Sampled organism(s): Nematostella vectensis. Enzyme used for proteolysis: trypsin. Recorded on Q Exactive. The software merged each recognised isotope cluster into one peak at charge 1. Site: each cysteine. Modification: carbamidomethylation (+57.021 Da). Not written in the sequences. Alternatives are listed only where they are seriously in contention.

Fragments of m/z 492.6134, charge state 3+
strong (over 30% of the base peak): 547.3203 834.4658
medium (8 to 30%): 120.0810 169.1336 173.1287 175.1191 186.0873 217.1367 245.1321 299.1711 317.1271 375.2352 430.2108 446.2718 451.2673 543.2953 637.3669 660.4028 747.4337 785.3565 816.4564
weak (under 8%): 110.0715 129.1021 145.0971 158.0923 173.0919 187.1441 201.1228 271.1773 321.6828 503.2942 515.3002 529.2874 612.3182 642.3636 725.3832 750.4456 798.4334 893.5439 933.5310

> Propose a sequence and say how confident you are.
1. LMGQIVSSITASLR | high, 99%

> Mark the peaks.
547.3203 is y5, 834.4658 is y8, 446.2718 is y4, 375.2352 is y3, 173.1287 is int(SI-CO), 217.1367 is a2, 175.1191 is y1, 430.2108 is b4, 543.2953 is b5, 660.4028 is y6, 186.0873 is int(GQ), 747.4337 is y7, 299.1711 is int(GQI), 317.1271 is int(MGQ), 816.4564 is y8-H2O, 245.1321 is b2, 145.0971 is int(TA-CO), 201.1228 is int(SI), 642.3636 is b6, 173.0919 is int(TA), 515.3002 is y10-NH3++, 933.5310 is y9, 271.1773 is y2-NH3, 158.0923 is y1-NH3

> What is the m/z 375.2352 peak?
The annotation at m/z 375.2352 is y3, which stands for the last 3 residues (SLR), charge 1+.